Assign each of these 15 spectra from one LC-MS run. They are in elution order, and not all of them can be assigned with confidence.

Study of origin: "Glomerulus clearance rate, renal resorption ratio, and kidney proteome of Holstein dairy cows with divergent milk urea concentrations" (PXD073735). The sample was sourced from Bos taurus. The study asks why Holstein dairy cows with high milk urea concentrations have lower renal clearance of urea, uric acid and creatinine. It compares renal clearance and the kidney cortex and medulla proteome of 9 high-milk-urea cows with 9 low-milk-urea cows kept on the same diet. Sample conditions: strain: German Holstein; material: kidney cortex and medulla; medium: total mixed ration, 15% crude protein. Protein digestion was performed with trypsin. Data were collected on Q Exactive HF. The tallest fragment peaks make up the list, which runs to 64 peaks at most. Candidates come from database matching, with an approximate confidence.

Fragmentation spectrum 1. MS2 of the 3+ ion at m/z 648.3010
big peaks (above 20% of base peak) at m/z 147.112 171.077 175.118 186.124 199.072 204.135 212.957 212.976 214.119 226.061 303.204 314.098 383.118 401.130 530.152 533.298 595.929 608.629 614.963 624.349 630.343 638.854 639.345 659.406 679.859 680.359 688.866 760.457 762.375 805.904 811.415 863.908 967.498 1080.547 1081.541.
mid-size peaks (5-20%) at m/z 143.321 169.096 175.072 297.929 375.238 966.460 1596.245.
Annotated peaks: {"147.112": "y(1)", "186.124": "y(2)-H2O", "199.072": "b(2)-H2O", "204.135": "y(2)", "303.204": "y(3)", "314.098": "b(3)-H2O", "401.130": "b(4)-H2O", "624.349": "y(12)++", "659.406": "y(7)", "679.859": "y(13)-H2O++", "680.359": "y(13)-NH3++", "688.866": "y(13)++", "760.457": "y(8)", "762.375": "y(14)++", "805.904": "y(15)++"}
First choice: ESDSM(ox)ETEEKTGSVLVGK with an M+1 precursor
Probability correct: 0.99
Protein's organism: Bos taurus
Precursor neutral mass: 1941.881 Da (M+1 peak)

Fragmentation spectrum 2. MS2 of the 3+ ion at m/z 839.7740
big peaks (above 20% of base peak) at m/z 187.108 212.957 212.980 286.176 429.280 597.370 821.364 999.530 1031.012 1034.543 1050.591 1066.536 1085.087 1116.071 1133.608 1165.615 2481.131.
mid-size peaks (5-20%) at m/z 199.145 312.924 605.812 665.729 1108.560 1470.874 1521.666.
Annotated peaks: {"187.108": "b(2)", "199.145": "internal VV", "286.176": "b(3)", "429.280": "y(4)", "597.370": "y(6)", "1031.012": "y(18)++", "1034.543": "y(19)-CH4SO++", "1050.591": "y(10)", "1066.536": "y(19)++", "1116.071": "y(20)++", "1133.608": "y(21)-CH4SO++", "1165.615": "y(21)++"}
First choice: SVVVANYEESIKM(ox)PINEPAPGKK with an M+1 precursor
Probability correct: 0.90
Protein's organism: Bos taurus
Precursor neutral mass: 2516.300 Da (M+1 peak)

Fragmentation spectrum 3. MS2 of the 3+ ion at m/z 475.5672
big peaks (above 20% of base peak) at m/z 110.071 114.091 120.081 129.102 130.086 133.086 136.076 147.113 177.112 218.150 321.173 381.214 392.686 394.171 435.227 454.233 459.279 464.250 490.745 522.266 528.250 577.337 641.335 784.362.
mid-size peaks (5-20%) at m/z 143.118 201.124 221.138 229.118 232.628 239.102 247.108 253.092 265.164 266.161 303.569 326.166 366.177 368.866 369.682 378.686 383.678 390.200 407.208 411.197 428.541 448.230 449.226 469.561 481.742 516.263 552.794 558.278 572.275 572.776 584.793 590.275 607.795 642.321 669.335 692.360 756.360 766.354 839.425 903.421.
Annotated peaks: {"110.071": "imm. H", "114.091": "a(1)", "120.081": "imm. F", "129.102": "y(1)-H2O", "130.086": "y(1)-NH3", "136.076": "imm. Y", "147.113": "y(1)", "201.124": "y(2)-NH3", "218.150": "y(2)", "229.118": "a(2)", "239.102": "b(2)-H2O", "253.092": "internal DH", "266.161": "internal HK", "321.173": "y(5)++", "326.166": "b(5)-H2O++", "366.177": "a(3)", "369.682": "y(6)-H2O++", "378.686": "y(6)++", "381.214": "y(3)", "383.678": "b(6)-H2O++", "390.200": "y(9)+++", "392.686": "b(6)++", "394.171": "b(3)", "428.541": "y(10)+++", "449.226": "b(7)++", "454.233": "precursor-CH4SO+++", "464.250": "y(4)-CH4SO", "469.561": "precursor-H2O+++", "516.263": "y(8)++", "522.266": "b(4)", "528.250": "y(4)", "552.794": "y(9)-CH4SO++", "577.337": "y(5)-CH4SO", "584.793": "y(9)++", "641.335": "y(5)", "669.335": "b(5)", "692.360": "y(6)-CH4SO", "756.360": "y(6)", "766.354": "b(6)-H2O", "784.362": "b(6)", "839.425": "y(7)-CH4SO", "903.421": "y(7)"}
First choice: (fo)-LDHKFDLM(ox)YAK
Probability correct: 0.85
Next best: none of these (0.15)
Precursor neutral mass: 1423.680 Da

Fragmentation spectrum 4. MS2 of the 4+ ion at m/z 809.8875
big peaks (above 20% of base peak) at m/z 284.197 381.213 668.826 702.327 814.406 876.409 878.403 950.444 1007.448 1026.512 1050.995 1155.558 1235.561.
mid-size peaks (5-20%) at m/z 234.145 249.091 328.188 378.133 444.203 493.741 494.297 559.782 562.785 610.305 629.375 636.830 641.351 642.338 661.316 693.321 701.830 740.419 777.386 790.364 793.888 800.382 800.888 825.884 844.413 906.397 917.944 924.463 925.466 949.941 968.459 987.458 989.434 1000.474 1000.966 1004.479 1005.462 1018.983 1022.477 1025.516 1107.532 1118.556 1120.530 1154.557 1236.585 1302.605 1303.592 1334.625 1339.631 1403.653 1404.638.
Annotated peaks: {"559.782": "b(11)-NH3++", "562.785": "y(8)++", "610.305": "b(12)-NH3++", "668.826": "y(10)++", "790.364": "y(12)++", "793.888": "y(13)-CH4SO++", "825.884": "y(13)++", "844.413": "y(14)-CH4SO++", "876.409": "y(14)++", "906.397": "b(9)-NH3", "917.944": "y(15)-CH4SO++", "949.941": "y(15)++", "950.444": "b(18)++", "968.459": "y(7)", "1000.474": "y(16)++", "1004.479": "b(10)-H2O", "1005.462": "b(10)-NH3", "1022.477": "b(10)", "1050.995": "y(17)++", "1107.532": "y(18)++", "1118.556": "b(11)-NH3"}
First choice: QEEGLHAGTVLTTFTAQDPDRYM(ox)QQNIR with an M+1 precursor
Probability correct: 0.65
Next best: Q(deam)EEGLHAGTVLTTFTAQDPDRYM(ox)QQNIR (0.25)
Deamidation and a 13C precursor both add about 1 Da.
Protein's organism: Bos taurus
Precursor neutral mass: 3235.521 Da (M+1 peak)

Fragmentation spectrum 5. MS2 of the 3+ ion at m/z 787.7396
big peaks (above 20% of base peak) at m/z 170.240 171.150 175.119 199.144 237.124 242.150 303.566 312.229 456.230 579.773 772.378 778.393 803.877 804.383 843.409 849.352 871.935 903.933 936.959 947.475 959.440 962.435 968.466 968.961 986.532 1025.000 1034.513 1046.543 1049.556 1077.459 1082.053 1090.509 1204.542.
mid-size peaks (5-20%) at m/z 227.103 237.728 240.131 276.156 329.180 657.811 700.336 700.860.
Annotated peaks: {"171.150": "a(2)", "199.144": "b(2)", "242.150": "internal LGA", "276.156": "y(2)", "312.229": "b(3)", "657.811": "y(11)-NH3++", "803.877": "y(14)++", "804.383": "y(14)++ isotope", "871.935": "y(16)-CH4SO++", "903.933": "y(16)++", "986.532": "y(8)", "1025.000": "y(18)++", "1034.513": "b(19)-NH3++"}
First choice: VVLIESLGAM(ox)ETDSRPELQEK with an M+1 precursor
Probability correct: 0.90
Protein's organism: Bos taurus
Precursor neutral mass: 2360.197 Da (M+1 peak)

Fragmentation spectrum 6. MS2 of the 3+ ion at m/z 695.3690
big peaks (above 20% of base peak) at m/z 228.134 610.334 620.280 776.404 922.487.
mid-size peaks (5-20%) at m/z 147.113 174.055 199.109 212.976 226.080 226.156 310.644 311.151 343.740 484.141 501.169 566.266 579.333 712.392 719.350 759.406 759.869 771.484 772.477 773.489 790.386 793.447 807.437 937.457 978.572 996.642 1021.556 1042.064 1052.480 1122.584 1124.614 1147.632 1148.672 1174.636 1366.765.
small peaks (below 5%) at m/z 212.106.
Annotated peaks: {"226.156": "internal PK", "228.134": "b(2)", "310.644": "y(5)++", "620.280": "y(5)", "719.350": "y(6)", "759.869": "y(13)++", "790.386": "y(7)", "937.457": "y(8)", "1052.480": "y(9)"}
First choice: LNLPKPQQIDFAVPANM(diox)R
Probability correct: 0.40
Next best: none of these (0.60)
Precursor neutral mass: 2083.085 Da

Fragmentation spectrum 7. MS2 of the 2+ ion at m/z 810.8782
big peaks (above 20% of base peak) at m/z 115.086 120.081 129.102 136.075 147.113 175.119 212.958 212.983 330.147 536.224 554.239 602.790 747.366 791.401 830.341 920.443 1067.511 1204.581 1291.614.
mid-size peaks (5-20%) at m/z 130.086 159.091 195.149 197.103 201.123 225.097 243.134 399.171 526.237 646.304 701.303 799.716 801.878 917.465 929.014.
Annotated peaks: {"120.081": "imm. F", "136.075": "imm. Y", "175.119": "y(1)", "197.103": "internal SH-CO", "225.097": "internal SH", "330.147": "b(3)", "399.171": "b(4)-H2O", "536.224": "b(5)-H2O", "554.239": "b(5)", "602.790": "y(9)++", "646.304": "y(10)++", "701.303": "b(6)", "791.401": "y(6)", "801.878": "precursor-H2O++", "830.341": "b(7)", "920.443": "y(7)", "1067.511": "y(8)", "1204.581": "y(9)", "1291.614": "y(10)"}
First choice: (fo)-VAMSHFEPNEYIR
Probability correct: 0.90
Protein's organism: Bos taurus
Precursor neutral mass: 1619.742 Da

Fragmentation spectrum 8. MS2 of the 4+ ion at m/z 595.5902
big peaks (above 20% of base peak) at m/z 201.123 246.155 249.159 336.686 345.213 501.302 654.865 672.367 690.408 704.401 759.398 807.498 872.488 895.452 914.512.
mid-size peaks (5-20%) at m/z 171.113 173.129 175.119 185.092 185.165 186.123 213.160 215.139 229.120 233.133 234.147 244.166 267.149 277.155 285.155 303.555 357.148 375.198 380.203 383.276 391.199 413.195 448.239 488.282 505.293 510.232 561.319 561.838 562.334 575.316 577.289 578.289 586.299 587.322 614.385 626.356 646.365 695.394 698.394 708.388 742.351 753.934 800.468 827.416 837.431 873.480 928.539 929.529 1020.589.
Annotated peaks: {"173.129": "internal LS-CO", "175.119": "y(1)", "185.092": "internal SP", "185.165": "internal VL-CO", "201.123": "internal LS", "213.160": "internal VL", "246.155": "y(2)", "336.686": "y(6)++", "375.198": "y(3)", "380.203": "y(7)++", "383.276": "b(3)", "488.282": "y(4)", "505.293": "b(9)++", "561.838": "b(10)++", "575.316": "y(5)", "626.356": "b(11)++", "654.865": "b(12)++", "672.367": "y(6)", "695.394": "b(13)-H2O++", "704.401": "b(13)++", "753.934": "b(14)++", "759.398": "y(7)", "872.488": "y(8)"}
First choice: RLLSKPQDALEGVVLSPSLEAR with an M+1 precursor
Probability correct: 0.99
Precursor neutral mass: 2378.332 Da (M+1 peak)

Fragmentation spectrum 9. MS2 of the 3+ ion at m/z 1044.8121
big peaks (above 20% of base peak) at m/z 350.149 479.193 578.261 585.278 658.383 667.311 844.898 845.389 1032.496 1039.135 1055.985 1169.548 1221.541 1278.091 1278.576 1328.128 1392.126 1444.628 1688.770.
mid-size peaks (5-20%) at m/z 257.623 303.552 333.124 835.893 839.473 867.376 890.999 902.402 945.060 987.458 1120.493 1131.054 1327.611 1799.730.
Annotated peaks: {"350.149": "b(2)", "479.193": "b(3)", "578.261": "b(4)", "585.278": "y(10)++", "658.383": "y(5)", "835.893": "y(15)-H2O++", "844.898": "y(15)++", "902.402": "y(16)++", "987.458": "y(18)++", "1032.496": "y(9)", "1039.135": "precursor-NH3+++", "1055.985": "y(19)++", "1120.493": "y(20)++", "1169.548": "y(10)", "1221.541": "y(22)++", "1278.091": "y(23)++", "1327.611": "y(24)++", "1392.126": "y(25)++", "1444.628": "b(12)", "1688.770": "y(15)"}
First choice: FW(ox)EVISDEHGIDPTGTYHGDSDLQLER
Probability correct: 0.40
Next best: none of these (0.60)
Precursor neutral mass: 3131.414 Da

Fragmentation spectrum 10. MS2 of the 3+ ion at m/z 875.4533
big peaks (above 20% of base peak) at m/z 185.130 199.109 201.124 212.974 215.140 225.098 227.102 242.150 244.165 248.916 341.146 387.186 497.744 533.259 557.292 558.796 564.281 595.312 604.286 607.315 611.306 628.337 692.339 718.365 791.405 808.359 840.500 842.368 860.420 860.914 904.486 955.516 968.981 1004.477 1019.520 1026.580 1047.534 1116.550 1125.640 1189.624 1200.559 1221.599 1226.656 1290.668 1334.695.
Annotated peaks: {"201.124": "internal VT", "215.140": "internal IT", "242.150": "b(2)", "387.186": "internal TGLD", "564.281": "y(4)", "595.312": "y(10)++", "607.315": "b(5)", "611.306": "b(10)++", "628.337": "y(5)-CH4SO", "692.339": "y(5)", "718.365": "b(12)++", "791.405": "y(6)", "904.486": "b(8)", "955.516": "y(8)-CH4SO", "1019.520": "y(8)", "1047.534": "b(9)", "1189.624": "y(10)", "1221.599": "b(10)", "1290.668": "y(11)", "1334.695": "b(11)"}
First choice: LQVEHPVTE(me)C(pam)ITGLDLVQEM(ox)IR
Probability correct: 0.80
Next best: none of these (0.20)
Precursor neutral mass: 2623.338 Da

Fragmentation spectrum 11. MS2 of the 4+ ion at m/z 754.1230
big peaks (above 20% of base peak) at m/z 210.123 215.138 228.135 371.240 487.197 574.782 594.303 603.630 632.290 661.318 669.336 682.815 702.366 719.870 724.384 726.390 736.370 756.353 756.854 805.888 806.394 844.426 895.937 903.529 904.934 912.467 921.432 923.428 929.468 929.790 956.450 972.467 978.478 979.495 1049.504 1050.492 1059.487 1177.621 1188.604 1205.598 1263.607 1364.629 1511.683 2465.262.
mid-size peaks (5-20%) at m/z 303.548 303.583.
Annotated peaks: {"210.123": "b(2)-H2O", "228.135": "b(2)", "574.782": "y(9)++", "594.303": "b(10)-H2O++", "603.630": "y(15)+++", "632.290": "y(10)++", "661.318": "internal PTVFTD", "669.336": "y(5)", "682.815": "y(11)++", "702.366": "b(12)++", "756.353": "y(12)++", "805.888": "y(13)++", "806.394": "y(6)", "895.937": "y(15)-H2O++", "904.934": "y(15)++", "912.467": "b(8)-NH3", "921.432": "y(7)", "923.428": "b(23)+++", "929.468": "y(23)+++", "1049.504": "y(8)", "1177.621": "a(10)", "1188.604": "b(10)-NH3", "1205.598": "b(10)", "1364.629": "y(11)", "1511.683": "y(12)"}
First choice: QVPRPGFFFEPTVFTDVQDHM(diox)FIAR
Probability correct: 0.80
Next best: none of these (0.20)
Precursor neutral mass: 3012.463 Da

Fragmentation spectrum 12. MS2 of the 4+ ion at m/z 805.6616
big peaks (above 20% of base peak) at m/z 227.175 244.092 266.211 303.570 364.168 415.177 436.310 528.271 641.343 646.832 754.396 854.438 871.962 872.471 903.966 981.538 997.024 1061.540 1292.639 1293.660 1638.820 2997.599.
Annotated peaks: {"227.175": "b(2)", "244.092": "internal NE", "641.343": "b(6)", "646.832": "y(10)++", "754.396": "y(12)++", "854.438": "y(14)++", "903.966": "y(15)++", "997.024": "y(17)++"}
First choice: LIVDEAINEDNSVVSLSQPKM(ox)DELQLFR with an M+1 precursor
Probability correct: 0.80
Next best: none of these (0.20)
Precursor neutral mass: 3218.617 Da (M+1 peak)

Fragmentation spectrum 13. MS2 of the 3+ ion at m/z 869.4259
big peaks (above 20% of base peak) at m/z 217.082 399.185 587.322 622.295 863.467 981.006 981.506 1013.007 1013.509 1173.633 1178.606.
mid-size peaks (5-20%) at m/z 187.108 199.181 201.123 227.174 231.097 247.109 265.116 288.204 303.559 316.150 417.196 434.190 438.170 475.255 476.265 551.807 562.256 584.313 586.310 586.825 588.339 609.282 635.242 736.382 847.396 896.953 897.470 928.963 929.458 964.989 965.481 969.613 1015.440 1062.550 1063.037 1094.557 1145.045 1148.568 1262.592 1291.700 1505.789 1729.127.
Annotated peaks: {"217.082": "b(2)", "316.150": "b(3)", "399.185": "b(4)-H2O", "417.196": "b(4)", "562.256": "b(5)-H2O", "622.295": "y(5)", "863.467": "y(7)", "928.963": "y(16)++", "929.458": "y(16)++ isotope", "981.006": "y(18)-CH4SO++", "981.506": "y(18)-CH4SO++ isotope", "1013.007": "y(18)++", "1013.509": "y(18)++ isotope", "1094.557": "y(19)++", "1145.045": "y(20)++", "1178.606": "y(10)", "1291.700": "y(11)", "1505.789": "y(13)"}
First choice: TDVTYPAGFM(ox)DVISIDKIGENFR with an M+2 precursor
Probability correct: 0.90
Protein's organism: Bos taurus
Precursor neutral mass: 2605.256 Da (M+2 peak)

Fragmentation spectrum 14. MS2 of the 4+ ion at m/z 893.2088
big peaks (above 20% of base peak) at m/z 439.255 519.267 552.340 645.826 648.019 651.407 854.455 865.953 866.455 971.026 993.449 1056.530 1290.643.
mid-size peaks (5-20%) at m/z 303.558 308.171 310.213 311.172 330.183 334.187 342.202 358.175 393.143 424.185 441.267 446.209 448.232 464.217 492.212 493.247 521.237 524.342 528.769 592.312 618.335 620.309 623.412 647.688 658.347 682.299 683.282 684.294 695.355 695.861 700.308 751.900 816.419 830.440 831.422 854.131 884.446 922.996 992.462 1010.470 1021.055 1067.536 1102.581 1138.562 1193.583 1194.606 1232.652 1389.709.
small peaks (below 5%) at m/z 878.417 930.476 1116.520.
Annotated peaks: {"308.171": "internal VAH", "310.213": "internal VPL", "311.172": "internal PVN", "334.187": "internal HPV", "342.202": "internal LVE", "358.175": "internal PPY", "393.143": "b(3)", "424.185": "internal PYY", "439.255": "internal PLVE", "441.267": "internal VELV", "448.232": "internal HPVN", "464.217": "a(4)", "492.212": "b(4)", "521.237": "internal PPYY", "528.769": "y(10)++", "552.340": "internal PLVEL", "620.309": "internal PPYYV", "645.826": "y(12)++", "647.688": "y(18)+++", "648.019": "y(18)+++ isotope", "651.407": "internal PLVELV", "658.347": "y(6)", "682.299": "b(6)-H2O", "683.282": "b(6)-NH3", "695.355": "y(13)++", "695.861": "y(13)++ isotope", "700.308": "b(6)", "751.900": "y(14)++", "816.419": "y(15)++", "830.440": "y(8)", "854.131": "y(23)+++", "865.953": "y(16)++", "866.455": "y(16)++ isotope", "878.417": "b(8)-H2O", "971.026": "y(18)++", "992.462": "b(9)-H2O", "993.449": "b(9)-NH3", "1010.470": "b(9)", "1056.530": "y(10)", "1193.583": "y(11)", "1290.643": "y(12)", "1389.709": "y(13)"}
First choice: QC(triox)LVAHPVNPPYYVPLVELVPHPETAPATVDR
Probability correct: 0.40
Next best: none of these (0.60)
Precursor neutral mass: 3568.806 Da

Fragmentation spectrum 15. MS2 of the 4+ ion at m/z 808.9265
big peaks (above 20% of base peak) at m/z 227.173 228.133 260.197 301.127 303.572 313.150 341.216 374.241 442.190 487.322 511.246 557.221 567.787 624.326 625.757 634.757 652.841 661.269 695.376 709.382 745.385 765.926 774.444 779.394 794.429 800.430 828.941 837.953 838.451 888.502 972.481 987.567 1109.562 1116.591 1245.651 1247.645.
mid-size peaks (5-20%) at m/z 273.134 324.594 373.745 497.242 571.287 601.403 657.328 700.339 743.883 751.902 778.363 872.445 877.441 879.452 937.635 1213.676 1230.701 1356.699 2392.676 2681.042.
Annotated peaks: {"227.173": "internal IL", "228.133": "internal LN", "260.197": "y(2)", "273.134": "a(2)", "301.127": "b(2)", "313.150": "internal PSQ", "341.216": "internal IIN", "374.241": "y(3)", "442.190": "internal PSQE", "487.322": "y(4)", "511.246": "b(8)++", "557.221": "internal PSQED", "567.787": "b(9)++", "624.326": "b(10)++", "652.841": "b(11)++", "709.382": "b(12)++", "765.926": "b(13)++", "774.444": "y(6)", "779.394": "y(13)++", "794.429": "b(14)++", "828.941": "b(15)-H2O++", "837.953": "b(15)++", "838.451": "b(15)++ isotope", "888.502": "y(7)", "1116.591": "y(9)", "1245.651": "y(10)", "1247.645": "b(10)", "1356.699": "y(11)-NH3"}
First choice: HYLDQLNHILGILGSPSQEDLNC(pam)IINLK with an M+1 precursor
Probability correct: 0.99
Protein's organism: Bos taurus
Precursor neutral mass: 3231.677 Da (M+1 peak)